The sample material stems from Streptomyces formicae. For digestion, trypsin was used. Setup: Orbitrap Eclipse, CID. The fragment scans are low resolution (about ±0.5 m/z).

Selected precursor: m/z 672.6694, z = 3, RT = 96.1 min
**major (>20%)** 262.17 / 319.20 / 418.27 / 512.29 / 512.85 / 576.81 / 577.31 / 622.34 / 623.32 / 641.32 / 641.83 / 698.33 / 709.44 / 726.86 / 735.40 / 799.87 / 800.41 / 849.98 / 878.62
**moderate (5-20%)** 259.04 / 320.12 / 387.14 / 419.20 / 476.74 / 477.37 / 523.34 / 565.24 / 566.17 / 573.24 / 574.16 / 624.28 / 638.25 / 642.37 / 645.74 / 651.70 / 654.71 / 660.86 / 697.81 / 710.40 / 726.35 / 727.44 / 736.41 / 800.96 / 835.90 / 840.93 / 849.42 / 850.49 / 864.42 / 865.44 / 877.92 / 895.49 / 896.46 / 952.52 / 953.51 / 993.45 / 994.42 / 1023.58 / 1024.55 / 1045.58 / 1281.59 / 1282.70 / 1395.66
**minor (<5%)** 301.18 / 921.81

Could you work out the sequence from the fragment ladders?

Precursor m/z 672.6694, charge 3+, neutral mass 2014.986 Da.

y ladder, read from the C-terminal end, beginning with water plus a proton (19.018):
y2 262.17: +243.15 = possibly D + Q, or E + N, or G + W, or R + S
y3 319.20: +57.03 = G
y4 418.27: +99.07 = V
y5 565.24: +146.97 = a mass that would fit F, or M(+15.99)
y6 622.34: +57.10 = G
y7 735.40: +113.06 = L/I
y8 864.42: +129.02 = E
y9 993.45: +129.03 = E
Step from the last y ion to MH+: 1022.54 = a gap of unknown composition

b ions read from the N-terminal end; the starting point is a proton (1.007):
b2 523.34: +522.33 = possibly A + F, or A + M(+15.99), or M + S, after taking off the terminal +304.21
b3 709.44: +186.10 = W
b4 895.49: +186.05 = W
b5 952.52: +57.03 = G
b6 1023.58: +71.06 = A
b8 1281.59: +258.01 = a mass that would fit E + E

Combined: [gap 522.33]WWGAEELG[gap 146.97]VG[gap 243.15]. These steps give only the mass of each gap. L = Leu or Ile.

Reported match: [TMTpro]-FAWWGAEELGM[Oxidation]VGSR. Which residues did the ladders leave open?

The gap of 522.33 is [TMTpro]-FA, calculated 522.313.
The gap of 146.97 is M[Oxidation], calculated 147.035.
The gap of 243.15 is SR, calculated 243.133.
Peptide mass: 2014.990 Da (calculated).

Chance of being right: 99%
Matched peaks: 262.17 (y2); 301.18 (y3-H2O); 319.20 (y3); 418.27 (y4); 419.20 (y4 isotope); 476.74 (b5++); 512.29 (b6++); 523.34 (b2); 565.24 (y5); 566.17 (y5 isotope); 576.81 (b7++); 622.34 (y6); 623.32 (y6 isotope); 641.32 (b8++); 698.33 (b9++); 709.44 (b3); 726.86 (b10++); 735.40 (y7); 736.41 (y7 isotope); 799.87 (b11++); 849.42 (b12++); 864.42 (y8); 865.44 (y8 isotope); 877.92 (b13++); 895.49 (b4); 952.52 (b5); 993.45 (y9); 1023.58 (b6); 1281.59 (b8)